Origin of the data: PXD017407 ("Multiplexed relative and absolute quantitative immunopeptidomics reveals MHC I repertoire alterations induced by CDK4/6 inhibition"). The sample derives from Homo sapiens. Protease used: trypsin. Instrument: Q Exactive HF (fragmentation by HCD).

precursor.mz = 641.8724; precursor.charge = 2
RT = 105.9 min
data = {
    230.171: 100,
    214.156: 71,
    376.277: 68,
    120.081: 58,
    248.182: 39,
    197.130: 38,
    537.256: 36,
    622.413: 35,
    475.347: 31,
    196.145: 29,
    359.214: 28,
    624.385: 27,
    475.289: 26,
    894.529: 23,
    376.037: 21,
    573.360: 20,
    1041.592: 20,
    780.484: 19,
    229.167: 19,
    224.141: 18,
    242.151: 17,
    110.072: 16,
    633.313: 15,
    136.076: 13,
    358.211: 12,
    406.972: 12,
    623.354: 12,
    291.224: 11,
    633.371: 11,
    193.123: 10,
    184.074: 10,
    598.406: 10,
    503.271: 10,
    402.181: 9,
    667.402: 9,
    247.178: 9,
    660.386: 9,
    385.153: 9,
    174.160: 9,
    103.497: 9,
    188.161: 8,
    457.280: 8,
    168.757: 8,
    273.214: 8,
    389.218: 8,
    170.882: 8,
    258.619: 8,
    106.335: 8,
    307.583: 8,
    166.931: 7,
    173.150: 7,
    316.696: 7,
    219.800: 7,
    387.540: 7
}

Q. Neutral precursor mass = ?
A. 1281.730 Da, from (m/z − 1.00728) × 2.

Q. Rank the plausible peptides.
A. QIFNGTFVK(+229.16)
Probability: 99%

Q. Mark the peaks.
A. 230.17: tag ion, 214.16: a2, 376.28: y1, 120.08: imm. F, 622.41: y3, 475.35: y2, 894.53: y6, 1041.59: y7, 780.48: y5, 224.14: b2-H2O, 242.15: b2, 389.22: b3

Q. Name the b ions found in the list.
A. b2 and b3.